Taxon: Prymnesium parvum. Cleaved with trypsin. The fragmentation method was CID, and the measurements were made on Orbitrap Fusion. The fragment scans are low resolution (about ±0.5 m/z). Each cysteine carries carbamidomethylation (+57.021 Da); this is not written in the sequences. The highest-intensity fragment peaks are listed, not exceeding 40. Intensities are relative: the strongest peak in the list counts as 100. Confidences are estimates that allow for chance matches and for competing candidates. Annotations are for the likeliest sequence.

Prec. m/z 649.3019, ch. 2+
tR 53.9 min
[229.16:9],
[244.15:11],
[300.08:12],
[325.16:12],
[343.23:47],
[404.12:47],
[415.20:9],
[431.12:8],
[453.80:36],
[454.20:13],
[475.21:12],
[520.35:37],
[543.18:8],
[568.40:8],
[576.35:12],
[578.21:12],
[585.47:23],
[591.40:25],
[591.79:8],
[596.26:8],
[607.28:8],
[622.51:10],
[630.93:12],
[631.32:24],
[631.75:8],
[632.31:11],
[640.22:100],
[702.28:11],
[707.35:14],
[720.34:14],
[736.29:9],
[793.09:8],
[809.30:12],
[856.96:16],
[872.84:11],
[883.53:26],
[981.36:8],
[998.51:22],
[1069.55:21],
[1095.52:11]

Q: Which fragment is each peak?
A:
- y4, 520.35
- y5, 591.40
- y6, 720.34
- y7, 883.53
- y8, 998.51
- y9, 1069.55
- b2, 229.16
- b3, 300.08
- b4, 415.20
- b5, 578.21
- b6, 707.35
- precursor-H2O(2+), 640.22

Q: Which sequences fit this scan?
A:
* NNADYEAPLYK | 99%

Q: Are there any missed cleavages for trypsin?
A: No.